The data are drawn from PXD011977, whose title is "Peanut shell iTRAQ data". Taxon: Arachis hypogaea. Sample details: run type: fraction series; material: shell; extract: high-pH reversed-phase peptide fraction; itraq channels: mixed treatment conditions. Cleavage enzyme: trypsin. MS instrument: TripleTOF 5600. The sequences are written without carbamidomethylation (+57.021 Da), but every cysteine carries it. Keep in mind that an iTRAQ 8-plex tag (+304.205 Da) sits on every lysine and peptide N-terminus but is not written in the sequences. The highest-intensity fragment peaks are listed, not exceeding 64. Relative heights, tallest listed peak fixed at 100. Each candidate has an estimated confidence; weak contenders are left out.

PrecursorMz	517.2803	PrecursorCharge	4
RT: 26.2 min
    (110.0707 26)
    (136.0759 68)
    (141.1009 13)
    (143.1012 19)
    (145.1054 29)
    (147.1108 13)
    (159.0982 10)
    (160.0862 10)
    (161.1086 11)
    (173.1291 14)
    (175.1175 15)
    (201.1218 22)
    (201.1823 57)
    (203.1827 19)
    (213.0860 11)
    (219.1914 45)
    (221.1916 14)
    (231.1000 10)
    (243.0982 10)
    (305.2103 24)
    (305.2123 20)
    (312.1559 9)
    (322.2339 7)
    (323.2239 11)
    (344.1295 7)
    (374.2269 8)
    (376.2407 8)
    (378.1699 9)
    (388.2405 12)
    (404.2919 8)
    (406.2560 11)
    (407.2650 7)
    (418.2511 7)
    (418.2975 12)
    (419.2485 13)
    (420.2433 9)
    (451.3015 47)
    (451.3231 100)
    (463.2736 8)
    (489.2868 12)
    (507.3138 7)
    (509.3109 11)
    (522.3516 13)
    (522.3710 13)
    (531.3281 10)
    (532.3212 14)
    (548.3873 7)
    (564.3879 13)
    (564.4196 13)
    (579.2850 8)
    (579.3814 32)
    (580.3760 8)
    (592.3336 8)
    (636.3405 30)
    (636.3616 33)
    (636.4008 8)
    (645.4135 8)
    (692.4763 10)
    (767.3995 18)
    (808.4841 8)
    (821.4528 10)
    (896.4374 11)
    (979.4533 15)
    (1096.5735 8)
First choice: TTEMETVYDLGAK
Probability correct: 99%
Mods: only the fixed ones | Formula: C76[13C]14H148N20[15N]2O30S | Explained intensity: 33% | Bonds covered: 10 of 12 | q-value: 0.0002 | Measured neutral mass: 2065.092 Da
Identified fragments: y1 = 451.3231, imm(Y) = 136.0759, y3 = 579.3814, b3 = 636.3405, tag ion = 305.2123, b4 = 767.3995, b6-H2O = 979.4533, y2 = 522.3516, b1 = 406.2560, b5 = 896.4374, y4 = 692.4763, internal VYD = 378.1699, b7 = 1096.5735, b2 = 507.3138